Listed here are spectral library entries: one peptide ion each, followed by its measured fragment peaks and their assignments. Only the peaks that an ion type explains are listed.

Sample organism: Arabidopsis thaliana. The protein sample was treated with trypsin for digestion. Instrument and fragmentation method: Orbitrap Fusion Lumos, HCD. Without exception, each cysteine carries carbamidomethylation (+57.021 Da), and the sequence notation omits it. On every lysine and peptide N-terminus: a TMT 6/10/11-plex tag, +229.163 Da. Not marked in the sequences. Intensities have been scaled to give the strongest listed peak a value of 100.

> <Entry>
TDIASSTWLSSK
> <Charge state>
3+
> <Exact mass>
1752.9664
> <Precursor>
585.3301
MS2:
159.091 | 65 imm. W
230.170 | 30 cleaved tag
376.276 | 48 y1+
463.308 | 29 y2+
550.340 | 100 y3+
559.330 | 16 b3+
630.368 | 21 b4+
663.425 | 36 y4+
717.399 | 19 b5+
786.419 | 15 b6-H2O+
804.431 | 16 b6+
887.469 | 46 b7-H2O+
905.479 | 40 b7+
1091.554 | 7 b8+
END
Estimated probability: 99%

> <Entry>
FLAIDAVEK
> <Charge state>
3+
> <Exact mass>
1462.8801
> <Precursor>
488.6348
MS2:
143.118 | 4 internal AV-CO
159.077 | 3 internal DA-CO
171.113 | 1 internal AV
187.072 | 3 internal DA
201.124 | 3 internal ID-CO
229.119 | 9 internal ID
230.170 | 12 cleaved tag
244.158 | 6 y2-H2O++
300.156 | 3 internal AID
302.698 | 2 y3++
349.245 | 2 a1+
376.276 | 47 y1+
377.239 | 10 b1+
462.328 | 2 a2+
490.324 | 23 b2+
505.319 | 100 y2+
533.366 | 4 a3+
561.361 | 72 b3+
604.388 | 21 y3+
646.449 | 1 a4+
674.445 | 16 b4+
789.471 | 80 b5+
832.514 | 3 a6+
860.508 | 31 b6+
959.580 | 1 b7+
END
Estimated probability: 99%

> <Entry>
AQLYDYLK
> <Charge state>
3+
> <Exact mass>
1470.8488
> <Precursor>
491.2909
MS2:
136.076 | 69 imm. Y
230.171 | 20 cleaved tag
251.103 | 7 internal YD-CO
273.213 | 1 a1+
279.098 | 7 internal YD
301.208 | 7 b1+
359.250 | 2 y1-NH3+
376.277 | 100 y1+
392.183 | 1 internal LYD
401.272 | 3 a2+
429.267 | 38 b2+
489.361 | 38 y2+
514.356 | 10 a3+
525.325 | 2 b3-NH3+
542.351 | 41 b3+
652.424 | 15 y3+
677.420 | 2 a4+
705.415 | 7 b4+
749.442 | 1 y4-H2O+
767.451 | 13 y4+
820.441 | 48 b5+
955.509 | 2 a6+
983.505 | 6 b6+
END
Estimated probability: 99%